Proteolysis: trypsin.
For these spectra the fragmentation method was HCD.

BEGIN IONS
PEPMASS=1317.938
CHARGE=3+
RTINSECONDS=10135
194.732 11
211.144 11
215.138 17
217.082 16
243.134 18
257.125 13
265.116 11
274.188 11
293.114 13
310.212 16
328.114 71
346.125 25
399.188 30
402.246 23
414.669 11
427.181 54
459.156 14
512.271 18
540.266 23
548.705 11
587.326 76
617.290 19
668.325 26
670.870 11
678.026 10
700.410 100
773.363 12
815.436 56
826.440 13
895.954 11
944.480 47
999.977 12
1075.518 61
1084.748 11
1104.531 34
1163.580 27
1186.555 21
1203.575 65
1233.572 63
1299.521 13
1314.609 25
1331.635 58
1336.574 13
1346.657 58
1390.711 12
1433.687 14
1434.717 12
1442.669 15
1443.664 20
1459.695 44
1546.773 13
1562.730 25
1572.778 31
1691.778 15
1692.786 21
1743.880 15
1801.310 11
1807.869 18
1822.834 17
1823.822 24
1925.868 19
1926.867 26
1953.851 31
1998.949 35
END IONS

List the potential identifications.
ELIAENRYDEISEEMMPDDVLQQQMEDLGQQVR
Confidence: secure, 98%

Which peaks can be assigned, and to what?
274.188 [y2+], 402.246 [y3+], 587.326 [y5+], 700.410 [y6+], 815.436 [y7+], 944.480 [y8+], 1075.518 [y9+], 1203.575 [y10+], 1331.635 [y11+], 1459.695 [y12+], 1572.778 [y13+], 1998.949 [y17+], 999.977 [y17++], 243.134 [b2+], 826.440 [b7+], 1104.531 [b9+], 1233.572 [b10+], 617.290 [b10++], 1346.657 [b11+], 1433.687 [b12+], 1562.730 [b13+], 1691.778 [b14+], 1953.851 [b16+], 1186.555 [y10-NH3+], 1314.609 [y11-NH3+], 1442.669 [y12-NH3+], 773.363 [b13-NH3++], 215.138 [a2+], 1925.868 [a16+], 217.082 [internal-SE], 257.125 [internal-QQ], 328.114 [internal-PDD], 346.125 [internal-SEE], 427.181 [internal-PDDV], 459.156 [internal-MPDD], 540.266 [internal-PDDVL], 668.325 [internal-PDDVLQ], 1443.664 [y12-NH3+ isotope], 1692.786 [b14+ isotope], 1926.867 [a16+ isotope]

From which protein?
C4-type zinc ribbon domain-containing protein (CT1375, Q8KCN8), residues 114 to 146.

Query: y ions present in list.
y2, y3, y5, y6, y7, y8, y9, y10, y11, y12, y13 and y17.